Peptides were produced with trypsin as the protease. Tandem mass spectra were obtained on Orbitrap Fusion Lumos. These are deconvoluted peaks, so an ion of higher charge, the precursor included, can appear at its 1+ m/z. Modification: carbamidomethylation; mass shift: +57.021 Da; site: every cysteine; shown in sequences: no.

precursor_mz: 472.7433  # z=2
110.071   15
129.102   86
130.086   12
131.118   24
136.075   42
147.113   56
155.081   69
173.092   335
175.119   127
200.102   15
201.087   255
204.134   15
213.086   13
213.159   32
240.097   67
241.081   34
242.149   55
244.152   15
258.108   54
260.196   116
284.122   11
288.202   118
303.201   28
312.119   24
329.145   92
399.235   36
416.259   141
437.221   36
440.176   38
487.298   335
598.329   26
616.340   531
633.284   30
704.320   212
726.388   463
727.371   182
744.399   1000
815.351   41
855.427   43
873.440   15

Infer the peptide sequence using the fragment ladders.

Precursor m/z 472.7433, charge 2+, neutral mass 943.472 Da.

From a start of water plus a proton (19.018), the y ions read from the C-terminal end:
y1 175.119: +156.101 = R
y2 288.202: +113.083 = L/I
y3 416.259: +128.057 = Q
y4 487.298: +71.039 = A
y5 616.340: +129.042 = E
y6 744.399: +128.059 = Q
y7 873.440: +129.041 = E
From the end of the y ladder to the whole peptide (MH+): 71.04 = A

b series, read from the N-terminus, starting from a proton (1.007):
b2 201.087: +200.080 = a gap consistent with A + E
b3 329.145: +128.058 = Q

The matched sequence, AEQEAQLR, has a theoretical mass of 943.472 Da. Telling L from I takes more than these masses.

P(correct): 99%
Peak identities: 175.119 -> y1, 288.202 -> y2, 416.259 -> y3, 487.298 -> y4, 244.152 -> y4++, 616.340 -> y5, 744.399 -> y6, 873.440 -> y7, 437.221 -> y7++, 201.087 -> b2, 329.145 -> b3, 399.235 -> y3-NH3, 598.329 -> y5-H2O, 726.388 -> y6-H2O, 727.371 -> y6-NH3, 855.427 -> y7-H2O, 312.119 -> b3-NH3, 440.176 -> b4-H2O, 173.092 -> a2, 200.102 -> int(AQ), 240.097 -> int(EQ-H2O), 242.149 -> int(QL), 258.108 -> int(EQ)